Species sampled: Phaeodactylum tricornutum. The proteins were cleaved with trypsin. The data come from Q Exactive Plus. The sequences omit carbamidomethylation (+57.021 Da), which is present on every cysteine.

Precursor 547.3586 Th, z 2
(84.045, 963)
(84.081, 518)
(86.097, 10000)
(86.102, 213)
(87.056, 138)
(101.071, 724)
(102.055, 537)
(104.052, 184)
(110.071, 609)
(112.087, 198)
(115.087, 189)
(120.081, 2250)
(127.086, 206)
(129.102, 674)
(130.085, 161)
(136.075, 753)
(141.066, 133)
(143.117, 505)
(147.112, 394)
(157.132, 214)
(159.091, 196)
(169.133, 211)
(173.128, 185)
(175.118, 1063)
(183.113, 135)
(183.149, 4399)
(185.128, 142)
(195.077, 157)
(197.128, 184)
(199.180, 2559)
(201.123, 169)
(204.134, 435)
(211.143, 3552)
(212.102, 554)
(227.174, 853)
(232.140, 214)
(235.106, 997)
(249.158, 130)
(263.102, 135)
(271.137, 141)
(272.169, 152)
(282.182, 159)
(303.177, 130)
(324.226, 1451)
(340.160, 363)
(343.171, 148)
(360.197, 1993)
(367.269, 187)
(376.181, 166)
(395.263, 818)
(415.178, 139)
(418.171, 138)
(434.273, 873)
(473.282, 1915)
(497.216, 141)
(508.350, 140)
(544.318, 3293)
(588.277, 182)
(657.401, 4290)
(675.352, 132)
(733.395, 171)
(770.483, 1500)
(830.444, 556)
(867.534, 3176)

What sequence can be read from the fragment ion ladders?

The neutral mass is 1092.703 Da for the 2+ precursor at m/z 547.3586.

From a start of water plus a proton (19.018), the y ions read from the C-terminal end:
y1 175.118: +156.100 = R
y2 232.140: +57.022 = G
y3 303.177: +71.037 = A
y4 360.197: +57.020 = G
y5 473.282: +113.085 = L/I
y6 544.318: +71.036 = A
y7 657.401: +113.083 = L/I
y8 770.483: +113.082 = L/I
y9 867.534: +97.051 = P
MH+ - last y ion: 226.18 = perhaps L/I + L/I

The b ions, taken from the N-terminus, build up from a proton (1.007):
b2 227.174: +226.167 = perhaps L/I + L/I
b3 324.226: +97.052 = P

What the steps support is (226.167 Da)PLLALGAGR; they leave the rest open. Read L as L or I.

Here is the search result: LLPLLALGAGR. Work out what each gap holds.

226.167 Da is LL, whose residues add up to 226.168.
Total: 1092.702 Da calculated, 1092.703 Da from the precursor.

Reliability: 99%
Matched peaks: 86.097 is immonium L/I; 183.149 is int. LP-CO; 657.401 is y7; 211.143 is int. LP; 544.318 is y6; 867.534 is y9; 199.180 is a2; 360.197 is y4; 473.282 is y5; 770.483 is y8; 324.226 is b3; 175.118 is y1; 434.273 is y9^2; 227.174 is b2; 395.263 is int. PLLA; 157.132 is int. LA-CO; 232.140 is y2; 112.087 is immonium R-NH3; 343.171 is y4-NH3; 185.128 is int. LA; 508.350 is int. PLLAL; 303.177 is y3